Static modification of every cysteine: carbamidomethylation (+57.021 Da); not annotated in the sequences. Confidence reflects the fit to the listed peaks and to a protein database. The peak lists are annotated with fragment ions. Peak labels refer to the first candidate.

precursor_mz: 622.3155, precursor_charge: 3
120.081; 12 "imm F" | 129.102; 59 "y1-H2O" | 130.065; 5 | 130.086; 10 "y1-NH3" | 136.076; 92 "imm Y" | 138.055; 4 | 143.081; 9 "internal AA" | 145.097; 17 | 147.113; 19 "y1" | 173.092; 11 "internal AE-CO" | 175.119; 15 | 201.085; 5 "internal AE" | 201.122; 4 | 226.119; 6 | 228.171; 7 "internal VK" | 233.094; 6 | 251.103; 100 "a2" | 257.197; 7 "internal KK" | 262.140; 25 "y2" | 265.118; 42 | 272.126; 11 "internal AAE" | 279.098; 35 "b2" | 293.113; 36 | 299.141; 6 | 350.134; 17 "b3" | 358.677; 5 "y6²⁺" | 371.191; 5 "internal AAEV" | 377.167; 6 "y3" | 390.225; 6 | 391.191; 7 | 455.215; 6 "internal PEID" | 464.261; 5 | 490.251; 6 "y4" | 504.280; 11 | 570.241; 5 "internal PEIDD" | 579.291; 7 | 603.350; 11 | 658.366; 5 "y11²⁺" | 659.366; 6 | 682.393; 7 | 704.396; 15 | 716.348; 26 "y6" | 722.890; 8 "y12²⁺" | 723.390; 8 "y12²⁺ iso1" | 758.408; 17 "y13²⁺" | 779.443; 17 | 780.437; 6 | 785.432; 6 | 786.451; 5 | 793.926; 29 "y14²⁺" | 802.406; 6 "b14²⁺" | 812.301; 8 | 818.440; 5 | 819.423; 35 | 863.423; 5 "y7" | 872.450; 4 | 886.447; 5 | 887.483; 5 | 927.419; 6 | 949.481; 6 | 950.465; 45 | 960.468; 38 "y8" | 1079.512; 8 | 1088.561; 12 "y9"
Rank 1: DYAAEVKKPFPEIDDK (0.99)
Modified residues: none
Formula: C85H129N19O28
Precursor error: -0.4 ppm
Matched intensity: 61%
Cleavages seen: 12 of 15
Organism: Dicentrarchus labrax
Residues whose order the peaks leave open: D1-Y2, V6-K7, P11-E12
Probably mixed in: YEMDTVLSER (2+, m/z 621.79): y1 175.12, b2 293.11, y3 391.19, y4 504.28, y5 603.35, y6 704.40, y7 819.42, y8 950.47

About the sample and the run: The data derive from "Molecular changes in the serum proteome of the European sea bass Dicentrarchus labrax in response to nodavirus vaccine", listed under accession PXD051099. Sample origin: Dicentrarchus labrax. The study characterises the serum proteome of European sea bass by shotgun proteomics and compares serum from fish vaccinated against red-spotted grouper nervous necrosis nodavirus (RGNNV) with serum from unvaccinated fish. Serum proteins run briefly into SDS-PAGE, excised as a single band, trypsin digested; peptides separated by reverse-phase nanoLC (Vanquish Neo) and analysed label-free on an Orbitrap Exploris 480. Recorded for this sample: material: blood serum. The protease here was trypsin. The instrument in this experiment was Orbitrap Exploris 480.